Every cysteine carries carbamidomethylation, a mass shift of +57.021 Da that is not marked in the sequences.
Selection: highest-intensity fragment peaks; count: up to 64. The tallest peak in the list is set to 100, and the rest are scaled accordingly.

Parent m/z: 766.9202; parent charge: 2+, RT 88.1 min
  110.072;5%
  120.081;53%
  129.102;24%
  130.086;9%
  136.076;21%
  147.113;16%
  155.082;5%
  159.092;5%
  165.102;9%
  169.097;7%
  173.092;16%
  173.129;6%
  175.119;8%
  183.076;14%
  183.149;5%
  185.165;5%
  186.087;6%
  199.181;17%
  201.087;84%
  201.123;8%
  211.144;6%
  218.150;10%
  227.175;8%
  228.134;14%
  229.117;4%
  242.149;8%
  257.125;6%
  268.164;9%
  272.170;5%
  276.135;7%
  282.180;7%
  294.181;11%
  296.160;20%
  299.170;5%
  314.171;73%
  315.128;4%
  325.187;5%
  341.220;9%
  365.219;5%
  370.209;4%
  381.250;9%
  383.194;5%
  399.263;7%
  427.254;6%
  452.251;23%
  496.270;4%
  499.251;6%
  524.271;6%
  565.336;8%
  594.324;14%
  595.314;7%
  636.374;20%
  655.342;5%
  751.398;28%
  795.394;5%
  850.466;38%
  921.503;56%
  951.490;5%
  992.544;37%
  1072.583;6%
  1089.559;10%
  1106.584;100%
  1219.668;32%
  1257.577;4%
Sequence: EALINAAVDALSAFK
Assignment confidence: 0.99
Could also be: none
Molecular formula: C69H113N17O22 | Calculated monoisotopic mass: 1531.8246 Da | Error: +0.8 ppm | Explained intensity: 82% | Cleavages seen: 13 of 14 | From protein: Protein transport protein Sec24A (100122827, A0A7M7GBE2)
Peak labels:
mz,ion
120.081,immonium F
129.102,y1-H2O
130.086,y1-NH3
147.113,y1
173.092,a2
173.129,internal LS-CO
183.076,b2-H2O
186.087,internal NA
199.181,internal LI-CO
201.087,b2
201.123,internal LS
227.175,internal LI
228.134,internal IN
242.149,internal AAV
257.125,internal NAA
294.181,y2
296.160,b3-H2O
299.170,internal INA
314.171,b3
341.220,internal LIN
365.219,y3
370.209,internal INAA
399.263,a4
427.254,b4
452.251,y4
524.271,b5-NH3
565.336,y5
594.324,b6-H2O
595.314,b6-NH3
636.374,y6
751.398,y7
850.466,y8
921.503,y9
992.544,y10
1089.559,y11-NH3
1106.584,y11
1219.668,y12

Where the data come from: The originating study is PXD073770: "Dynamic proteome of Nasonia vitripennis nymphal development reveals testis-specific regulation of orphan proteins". The sample was obtained from Nasonia vitripennis. Digest: trypsin. What were the spectra measured on? Q Exactive HF.